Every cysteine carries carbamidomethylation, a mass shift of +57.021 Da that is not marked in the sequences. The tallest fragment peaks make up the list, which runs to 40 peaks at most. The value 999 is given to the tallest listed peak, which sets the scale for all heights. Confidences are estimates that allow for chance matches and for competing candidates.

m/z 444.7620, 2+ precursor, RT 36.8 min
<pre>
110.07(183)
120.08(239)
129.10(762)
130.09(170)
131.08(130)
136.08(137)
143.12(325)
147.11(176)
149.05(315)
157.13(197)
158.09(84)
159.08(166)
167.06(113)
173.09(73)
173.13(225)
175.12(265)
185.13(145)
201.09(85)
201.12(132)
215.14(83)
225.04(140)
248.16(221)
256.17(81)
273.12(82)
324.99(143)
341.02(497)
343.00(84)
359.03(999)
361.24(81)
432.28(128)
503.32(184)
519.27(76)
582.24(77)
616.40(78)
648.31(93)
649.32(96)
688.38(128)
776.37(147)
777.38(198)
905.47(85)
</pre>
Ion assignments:
- y1+, 147.11
- y2+, 248.16
- y3+, 361.24
- y4+, 432.28
- y5+, 503.32
- y6+, 616.40
- b2+, 159.08
- b3+, 273.12
- y1-H2O+, 129.10
- y1-NH3+, 130.09
- a2+, 131.08
Sequences that fit: {"TGNLAALTK": "99%"}
Mods: none
Formula: C38H69N11O13
Precursor mass error: +2.0 ppm
Cleavages seen: 7 of 8
Taxon: Mus musculus
Order not shown by the fragments: T1-G2

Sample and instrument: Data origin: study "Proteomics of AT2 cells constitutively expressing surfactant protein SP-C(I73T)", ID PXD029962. The sample was obtained from Mus musculus. Conditions of this sample: strain: C57BL/6J; material: isolated lung alveolar type 2 cells; genotype: Sftpc I73T knock-in (I73T/CreERT). Peptides were generated by digestion with trypsin. Peptides were fragmented with HCD and the spectra were recorded on Q Exactive HF.